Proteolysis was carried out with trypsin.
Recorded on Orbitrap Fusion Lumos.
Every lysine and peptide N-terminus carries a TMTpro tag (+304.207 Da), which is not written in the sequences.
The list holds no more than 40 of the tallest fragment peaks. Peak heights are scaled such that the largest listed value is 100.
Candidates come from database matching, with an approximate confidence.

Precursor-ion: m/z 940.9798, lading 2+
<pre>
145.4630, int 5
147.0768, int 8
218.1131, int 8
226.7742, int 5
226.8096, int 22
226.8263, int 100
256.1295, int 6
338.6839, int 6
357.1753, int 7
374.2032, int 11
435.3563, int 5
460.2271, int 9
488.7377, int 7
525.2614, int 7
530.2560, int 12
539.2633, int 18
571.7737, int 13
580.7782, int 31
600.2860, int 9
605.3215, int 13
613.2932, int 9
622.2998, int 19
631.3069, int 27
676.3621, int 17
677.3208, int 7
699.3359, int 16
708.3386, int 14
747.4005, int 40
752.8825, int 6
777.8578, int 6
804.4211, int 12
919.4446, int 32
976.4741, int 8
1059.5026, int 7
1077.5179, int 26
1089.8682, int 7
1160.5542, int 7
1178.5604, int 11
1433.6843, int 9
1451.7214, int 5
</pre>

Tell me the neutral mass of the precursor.
1879.945 Da [(m/z − 1.00728) × 2].

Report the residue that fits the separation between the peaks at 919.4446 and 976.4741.
Here the gap is 57.0295, a match for glycine (G) with its residue mass of 57.0215.

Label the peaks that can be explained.
147.0768	y(1)
218.1131	y(2)
605.3215	b(3)
676.3621	b(4)
747.4005	b(5)
804.4211	b(6)
919.4446	b(7)
976.4741	b(8)
1059.5026	b(9)-H2O
1077.5179	b(9)
1160.5542	b(10)-H2O
1178.5604	b(10)
1433.6843	b(13)-H2O
1451.7214	b(13)

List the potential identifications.
1. ANDAAGDGTTTATVLAQ	99%

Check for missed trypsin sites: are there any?
None.

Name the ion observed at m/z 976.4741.
The annotation at m/z 976.4741 is b(8), which stands for the first 8 residues (ANDAAGDG), charge 1+.

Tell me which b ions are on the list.
b3, b4, b5, b6, b7, b8, b9, b10 and b13.

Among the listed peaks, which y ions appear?
y1 and y2.